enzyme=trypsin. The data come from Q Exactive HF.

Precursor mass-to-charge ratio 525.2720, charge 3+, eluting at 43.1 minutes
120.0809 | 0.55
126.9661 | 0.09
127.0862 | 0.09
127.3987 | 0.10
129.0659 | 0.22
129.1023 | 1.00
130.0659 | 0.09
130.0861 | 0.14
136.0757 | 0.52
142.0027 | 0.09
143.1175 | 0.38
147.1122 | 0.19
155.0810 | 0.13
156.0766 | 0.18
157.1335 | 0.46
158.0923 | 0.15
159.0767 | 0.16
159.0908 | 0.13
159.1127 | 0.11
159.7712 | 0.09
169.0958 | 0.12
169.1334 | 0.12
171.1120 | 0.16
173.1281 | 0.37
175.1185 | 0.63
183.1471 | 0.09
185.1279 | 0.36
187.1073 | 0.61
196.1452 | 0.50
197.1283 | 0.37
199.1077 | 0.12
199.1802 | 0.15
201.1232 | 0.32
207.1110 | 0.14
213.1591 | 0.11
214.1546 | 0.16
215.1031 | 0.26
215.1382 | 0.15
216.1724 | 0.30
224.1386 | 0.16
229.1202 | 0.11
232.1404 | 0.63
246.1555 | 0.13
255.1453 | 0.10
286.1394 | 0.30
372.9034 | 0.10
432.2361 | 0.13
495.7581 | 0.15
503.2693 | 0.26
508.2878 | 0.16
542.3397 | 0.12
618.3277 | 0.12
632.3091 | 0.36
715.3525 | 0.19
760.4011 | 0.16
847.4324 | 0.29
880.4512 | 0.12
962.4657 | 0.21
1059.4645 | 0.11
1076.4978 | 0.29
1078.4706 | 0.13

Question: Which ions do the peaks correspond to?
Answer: {"175.12": "y1 +R", "246.16": "y2 +A", "432.24": "y3 +W", "503.27": "y4 +A", "632.31": "y5 +E", "760.40": "y6 +K", "847.43": "y7 +S", "962.47": "y8 +D", "1076.50": "y9 +N", "185.13": "b2 +IA", "158.09": "y1-NH3", "1059.46": "y9-NH3", "157.13": "a2", "286.14": "int AVD", "159.09": "immonium W"}

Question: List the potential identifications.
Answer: IAVDVNDSKEAWAR
Estimated confidence: 99%
Lower-ranked matches: none close